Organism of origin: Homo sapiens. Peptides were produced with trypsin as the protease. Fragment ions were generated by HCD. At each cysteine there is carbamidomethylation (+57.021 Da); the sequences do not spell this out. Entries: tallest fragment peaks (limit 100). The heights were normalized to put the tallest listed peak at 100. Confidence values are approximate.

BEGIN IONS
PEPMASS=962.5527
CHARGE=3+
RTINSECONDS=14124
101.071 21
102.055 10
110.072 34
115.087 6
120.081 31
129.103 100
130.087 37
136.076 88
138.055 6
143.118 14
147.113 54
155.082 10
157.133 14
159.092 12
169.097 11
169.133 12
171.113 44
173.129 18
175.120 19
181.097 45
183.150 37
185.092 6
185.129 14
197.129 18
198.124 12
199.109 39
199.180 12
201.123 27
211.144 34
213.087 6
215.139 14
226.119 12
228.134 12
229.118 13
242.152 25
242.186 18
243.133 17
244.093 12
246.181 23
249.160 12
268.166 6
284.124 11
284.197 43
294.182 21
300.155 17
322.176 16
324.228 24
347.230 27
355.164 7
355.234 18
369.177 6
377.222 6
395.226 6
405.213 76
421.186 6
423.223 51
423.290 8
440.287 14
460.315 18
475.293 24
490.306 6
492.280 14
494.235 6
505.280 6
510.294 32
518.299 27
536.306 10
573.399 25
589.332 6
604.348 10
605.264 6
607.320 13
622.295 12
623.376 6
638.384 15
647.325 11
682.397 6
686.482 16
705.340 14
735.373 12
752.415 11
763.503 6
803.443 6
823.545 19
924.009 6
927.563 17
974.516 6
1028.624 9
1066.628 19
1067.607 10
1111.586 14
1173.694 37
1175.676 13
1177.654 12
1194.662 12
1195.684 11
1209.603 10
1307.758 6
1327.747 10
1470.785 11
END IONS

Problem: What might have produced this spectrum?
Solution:
- [-17.0265]-QLPTLKPILADIEYLQDQHLLLTVK (confidence 0.99)

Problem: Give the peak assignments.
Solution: 101.071 Imm-Q, 102.055 Imm-E, 110.072 Imm-H, 129.103 y1-H2O, 130.087 y1-NH3, 136.076 Imm-Y, 147.113 y1, 197.129 a2, 246.181 y2, 294.182 a3, 300.155 internal LAD, 322.176 b3, 324.228 internal PIL, 347.230 y3, 405.213 b4-H2O, 423.223 b4, 440.287 internal PTLK, 460.315 y4, 494.235 internal DQHL, 510.294 internal PILAD, 518.299 b5-H2O, 536.306 b5, 573.399 y5, 589.332 y10-NH3^2, 623.376 internal PILADI, 686.482 y6, 823.545 y7, 1066.628 y9, 1173.694 b11, 1175.676 y20^2, 1177.654 y10-NH3, 1307.758 y11

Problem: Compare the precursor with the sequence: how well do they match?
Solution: Calculation gives m/z 962.5511, hence an error of +1.7 ppm.

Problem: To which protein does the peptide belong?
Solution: Phosphatidylinositol 3,4,5-trisphosphate 5-phosphatase 2 (INPPL1, O15357), residues 802 to 826.

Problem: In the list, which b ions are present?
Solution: b3, b4, b5 and b11.

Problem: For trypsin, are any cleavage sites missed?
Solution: There are none.